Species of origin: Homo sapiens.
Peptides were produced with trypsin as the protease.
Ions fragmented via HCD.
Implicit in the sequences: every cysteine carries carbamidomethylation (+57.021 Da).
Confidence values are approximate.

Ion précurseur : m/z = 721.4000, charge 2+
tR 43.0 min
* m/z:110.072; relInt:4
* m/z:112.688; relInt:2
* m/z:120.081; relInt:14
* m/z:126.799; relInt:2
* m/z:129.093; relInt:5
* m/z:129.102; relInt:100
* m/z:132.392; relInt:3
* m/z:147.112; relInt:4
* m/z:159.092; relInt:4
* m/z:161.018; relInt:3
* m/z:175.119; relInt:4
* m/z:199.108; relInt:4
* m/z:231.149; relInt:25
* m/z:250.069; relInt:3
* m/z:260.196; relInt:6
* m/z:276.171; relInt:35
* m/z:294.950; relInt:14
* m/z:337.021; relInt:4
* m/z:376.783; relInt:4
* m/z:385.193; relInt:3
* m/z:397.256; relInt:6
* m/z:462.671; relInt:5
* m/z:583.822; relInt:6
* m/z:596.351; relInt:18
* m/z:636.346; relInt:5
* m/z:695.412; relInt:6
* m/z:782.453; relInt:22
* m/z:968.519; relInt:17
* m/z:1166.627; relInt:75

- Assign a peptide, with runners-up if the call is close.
  #1 KFPTWSVAQHLK [near certain, 99%]

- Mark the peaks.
  immonium H = 110.072 | immonium F = 120.081 | y1-H2O = 129.102 | y1 = 147.112 | immonium W = 159.092 | int(PT) = 199.108 | y2 = 260.196 | b2 = 276.171 | y3 = 397.256 | y10 2+ = 583.822 | y5 = 596.351 | y6 = 695.412 | y7 = 782.453 | y8 = 968.519 | y10 = 1166.627

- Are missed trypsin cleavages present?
  The chain stayed uncut after K1, which makes 1.

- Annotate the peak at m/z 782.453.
  Identity of m/z 782.453: y7 - the last 7 residues (SVAQHLK), charge 1+.

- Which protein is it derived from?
  Lysozyme g-like protein 2 (LYG2, Q86SG7), residues 162 to 173.

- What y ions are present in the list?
  y1, y2, y3, y5, y6, y7, y8 and y10.